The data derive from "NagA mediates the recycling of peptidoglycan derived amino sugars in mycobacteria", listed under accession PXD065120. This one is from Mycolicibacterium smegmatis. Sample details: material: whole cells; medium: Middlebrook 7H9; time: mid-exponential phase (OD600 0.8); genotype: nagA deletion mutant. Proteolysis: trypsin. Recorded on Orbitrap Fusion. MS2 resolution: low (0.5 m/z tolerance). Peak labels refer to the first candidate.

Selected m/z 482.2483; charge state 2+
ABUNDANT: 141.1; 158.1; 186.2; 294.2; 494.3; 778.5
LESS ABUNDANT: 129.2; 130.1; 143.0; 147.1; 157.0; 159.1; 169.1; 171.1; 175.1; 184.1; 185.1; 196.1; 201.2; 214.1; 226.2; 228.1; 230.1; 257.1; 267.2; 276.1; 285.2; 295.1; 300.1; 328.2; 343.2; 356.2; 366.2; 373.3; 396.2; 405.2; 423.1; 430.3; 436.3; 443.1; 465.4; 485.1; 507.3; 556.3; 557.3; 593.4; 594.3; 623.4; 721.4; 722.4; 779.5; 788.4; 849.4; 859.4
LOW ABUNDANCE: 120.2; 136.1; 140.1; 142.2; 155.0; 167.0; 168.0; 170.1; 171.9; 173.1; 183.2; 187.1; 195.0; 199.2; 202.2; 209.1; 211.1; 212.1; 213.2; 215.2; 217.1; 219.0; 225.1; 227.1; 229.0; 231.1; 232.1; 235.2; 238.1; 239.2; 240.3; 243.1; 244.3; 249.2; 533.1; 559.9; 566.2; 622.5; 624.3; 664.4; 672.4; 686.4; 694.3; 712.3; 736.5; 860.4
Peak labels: 147.1 is y1 +K, 294.2 is y2 +F, 423.1 is y3 +E, 494.3 is y4 +A, 593.4 is y5 +V, 664.4 is y6 +A, 721.4 is y7 +G, 778.5 is y8 +G, 849.4 is y9 +A, 186.2 is b2 +NA, 243.1 is b3 +G, 300.1 is b4 +G, 129.2 is y1-H2O, 276.1 is y2-H2O, 405.2 is y3-H2O, 169.1 is b2-NH3, 225.1 is b3-H2O, 226.2 is b3-NH3, 158.1 is a2, 594.3 is y5 iso1, 722.4 is y7 iso1, 779.5 is y8 iso1
Best match: NAGGAVAEFK
How sure: 0.99
Formula: C42H66N12O14; Theoretical neutral mass: 962.4821 Da; Error: -0.1 ppm; Share of listed intensity explained: 51%; Cleavages seen: 9 of 9; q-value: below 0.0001; Source protein: Glycogen debranching enzyme GlgX (glgX, A0QX62); Location: 257-266